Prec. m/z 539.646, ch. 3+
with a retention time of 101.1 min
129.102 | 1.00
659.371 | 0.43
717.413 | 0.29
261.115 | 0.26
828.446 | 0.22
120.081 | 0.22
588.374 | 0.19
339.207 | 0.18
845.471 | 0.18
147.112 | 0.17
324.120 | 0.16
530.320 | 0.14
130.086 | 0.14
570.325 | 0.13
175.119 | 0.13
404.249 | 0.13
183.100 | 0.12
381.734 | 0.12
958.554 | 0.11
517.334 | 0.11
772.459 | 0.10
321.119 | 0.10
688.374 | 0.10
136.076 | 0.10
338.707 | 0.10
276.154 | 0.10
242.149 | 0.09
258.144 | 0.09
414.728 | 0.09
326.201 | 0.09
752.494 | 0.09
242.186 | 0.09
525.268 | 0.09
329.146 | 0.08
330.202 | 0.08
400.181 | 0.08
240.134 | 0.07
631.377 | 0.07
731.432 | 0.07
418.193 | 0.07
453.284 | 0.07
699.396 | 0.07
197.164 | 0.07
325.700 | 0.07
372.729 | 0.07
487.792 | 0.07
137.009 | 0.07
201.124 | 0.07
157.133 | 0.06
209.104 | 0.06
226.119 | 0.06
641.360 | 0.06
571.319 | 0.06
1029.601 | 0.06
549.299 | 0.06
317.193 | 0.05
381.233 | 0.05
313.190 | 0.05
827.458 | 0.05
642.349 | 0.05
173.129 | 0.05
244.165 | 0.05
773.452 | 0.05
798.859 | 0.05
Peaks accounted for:
- 129.102: y1-H2O
- 659.371: b7
- 717.413: y6
- 828.446: y7-NH3
- 588.374: y5
- 845.471: y7
- 147.112: y1
- 130.086: y1-NH3
- 570.325: b6-H2O
- 404.249: y3
- 958.554: y8
- 517.334: y4
- 772.459: b8
- 688.374: y13++
- 276.154: y2
- 258.144: y2-H2O
- 414.728: y7-NH3++
- 242.186: b2
- 329.146: internal-QEA
- 631.377: a7
- 699.396: y6-H2O
- 641.360: b7-H2O
- 1029.601: y9
- 827.458: y7-H2O
- 642.349: b7-NH3
First choice: KISGTTALQEALKEK
Est. probability: 99%
Modified residues: none | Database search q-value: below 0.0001 | Observed mass: 1615.916 Da | Order not shown by the fragments: K1-I2, S3-T6

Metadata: Species listed for the study: Macaca mulatta and Rattus norvegicus. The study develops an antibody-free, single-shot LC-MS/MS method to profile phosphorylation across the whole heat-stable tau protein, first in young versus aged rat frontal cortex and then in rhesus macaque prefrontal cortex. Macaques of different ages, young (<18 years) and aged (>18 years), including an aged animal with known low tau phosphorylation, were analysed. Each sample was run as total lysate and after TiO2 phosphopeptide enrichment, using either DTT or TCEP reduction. Recorded for this sample: material: dorsolateral prefrontal cortex; time: 25.3 years of age; age group: aged; extract: heat-stable fraction, total lysate (unenriched). The proteins had been digested by trypsin. Analysis was carried out on Q Exactive.